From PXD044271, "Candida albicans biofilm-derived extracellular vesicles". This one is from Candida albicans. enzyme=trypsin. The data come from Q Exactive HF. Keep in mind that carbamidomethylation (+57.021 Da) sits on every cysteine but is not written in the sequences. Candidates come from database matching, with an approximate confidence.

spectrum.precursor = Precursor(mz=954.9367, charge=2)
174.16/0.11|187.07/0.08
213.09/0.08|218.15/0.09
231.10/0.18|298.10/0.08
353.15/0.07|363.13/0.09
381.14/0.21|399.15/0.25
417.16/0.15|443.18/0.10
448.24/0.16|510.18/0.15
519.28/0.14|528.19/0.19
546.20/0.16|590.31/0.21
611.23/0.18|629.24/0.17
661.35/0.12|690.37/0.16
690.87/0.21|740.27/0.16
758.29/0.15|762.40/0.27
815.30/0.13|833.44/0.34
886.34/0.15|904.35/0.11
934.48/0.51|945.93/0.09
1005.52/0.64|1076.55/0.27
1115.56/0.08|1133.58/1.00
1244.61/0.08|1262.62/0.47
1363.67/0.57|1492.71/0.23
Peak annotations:
* 218.15 = y_2 +AK
* 448.24 = y_4 +TE
* 519.28 = y_5 +A
* 590.31 = y_6 +A
* 661.35 = y_7 +A
* 762.40 = y_8 +T
* 833.44 = y_9 +A
* 934.48 = y_10 +T
* 1005.52 = y_11 +A
* 1076.55 = y_12 +A
* 1133.58 = y_13 +G
* 1262.62 = y_14 +E
* 1363.67 = y_15 +T
* 1492.71 = y_16 +E
* 187.07 = b_2 +EG
* 417.16 = b_4 +ET
* 546.20 = b_5 +E
* 904.35 = b_9
* 1115.56 = y_13-H2O
* 1244.61 = y_14-H2O
* 298.10 = b_3-H2O
* 399.15 = b_4-H2O
* 528.19 = b_5-H2O
* 629.24 = b_6-H2O
* 758.29 = b_7-H2O
* 815.30 = b_8-H2O
* 886.34 = b_9-H2O
* 945.93 = precursor-H2O^2
* 213.09 = internal ET-H2O
* 231.10 = internal ET
Likeliest peptide: EGETETEGAATATAAATEAK [99%]
Modified residues: none
Precursor error: -0.4 ppm
Taxon: Candida albicans
Precursor neutral mass: 1907.859 Da
Order not fixed by the main ion series: E1-G2, E3-T4, T17-E18, A19-K20